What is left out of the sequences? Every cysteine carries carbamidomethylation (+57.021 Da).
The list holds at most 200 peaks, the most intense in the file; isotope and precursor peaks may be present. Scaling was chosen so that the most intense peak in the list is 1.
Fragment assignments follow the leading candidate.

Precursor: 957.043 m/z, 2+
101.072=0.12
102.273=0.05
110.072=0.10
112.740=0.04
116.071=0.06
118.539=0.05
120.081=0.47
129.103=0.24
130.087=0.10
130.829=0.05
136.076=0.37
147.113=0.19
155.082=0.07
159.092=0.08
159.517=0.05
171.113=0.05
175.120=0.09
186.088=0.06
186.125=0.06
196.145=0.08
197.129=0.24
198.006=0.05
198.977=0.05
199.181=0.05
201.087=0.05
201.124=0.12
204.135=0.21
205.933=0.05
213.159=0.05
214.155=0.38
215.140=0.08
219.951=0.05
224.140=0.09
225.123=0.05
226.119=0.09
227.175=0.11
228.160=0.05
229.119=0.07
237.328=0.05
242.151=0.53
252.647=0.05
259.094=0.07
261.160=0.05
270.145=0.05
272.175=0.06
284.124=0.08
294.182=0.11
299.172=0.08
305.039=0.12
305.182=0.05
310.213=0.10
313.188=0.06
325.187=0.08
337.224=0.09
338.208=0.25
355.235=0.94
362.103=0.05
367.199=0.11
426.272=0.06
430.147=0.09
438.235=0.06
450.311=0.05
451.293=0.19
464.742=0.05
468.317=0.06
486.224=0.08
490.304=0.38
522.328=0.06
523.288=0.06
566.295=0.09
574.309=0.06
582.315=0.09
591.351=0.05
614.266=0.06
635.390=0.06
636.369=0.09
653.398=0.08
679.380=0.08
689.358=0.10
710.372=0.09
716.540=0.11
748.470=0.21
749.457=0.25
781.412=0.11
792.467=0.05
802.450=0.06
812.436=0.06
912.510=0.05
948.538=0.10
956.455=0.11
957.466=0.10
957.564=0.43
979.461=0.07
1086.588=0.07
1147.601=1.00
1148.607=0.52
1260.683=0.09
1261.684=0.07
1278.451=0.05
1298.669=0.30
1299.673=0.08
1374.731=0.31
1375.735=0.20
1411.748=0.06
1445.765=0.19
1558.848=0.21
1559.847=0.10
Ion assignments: 147.11 y1 +K; 204.14 y2 +G; 367.20 y3 +Y; 438.24 y4 +A; 566.30 y5 +Q; 679.38 y6 +L; 792.47 y7 +L; 1147.60 y10 +PQ(+0.98)E; 574.31 y10^2+; 1260.68 y11 +L; 1374.73 y12 +N; 1445.77 y13 +A; 1558.85 y14 +L; 242.15 b2 +QL; 355.24 b3 +L; 468.32 b4 +L; 653.40 b6 +AN; 129.10 y1-H2O; 130.09 y1-NH3; 186.13 y2-H2O; 224.14 b2-H2O; 225.12 b2-NH3; 337.22 b3-H2O; 338.21 b3-NH3; 450.31 b4-H2O; 451.29 b4-NH3; 522.33 b5-NH3; 635.39 b6-H2O; 636.37 b6-NH3; 748.47 b7-H2O; 749.46 b7-NH3; 101.07 a1; 214.16 a2; 948.54 prec-NH3^2+; 186.09 internal AN; 199.18 internal LL-CO; 227.18 internal LL; 259.09 internal Q(+0.98)E; 299.17 internal LAN; 313.19 internal LQA; 325.19 internal NLP; 426.27 internal LLQA; 582.32 internal PQ(+0.98)ELL; 710.37 internal PQ(+0.98)ELLQ; 136.08 Y immonium; 1148.61 y10 iso1; 1261.68 y11 iso1; 1375.74 y12 iso1; 1559.85 y14 iso1
Suggested sequence: QLLLANLPQ(+0.98)ELLQAYGK - 99%
Modified residues: deamidation on Q9; Backbone bonds with an ion: 13 of 16; Source protein: 11-beta-hydroxysteroid dehydrogenase type 2 (HSD11B2, P80365); Position in protein: 281-297

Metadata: The specimen is from Homo sapiens. Triton X-100/TBS protein extraction, ProteoMiner low-abundance protein enrichment, tryptic digestion, peptide fractionation; LC-MS/MS on Q Exactive HF with PRM verification. Sample conditions: material: kidney tissue; method: LC-MS/MS, Q Exactive HF. Digestion of the proteins employed trypsin. These are HCD spectra.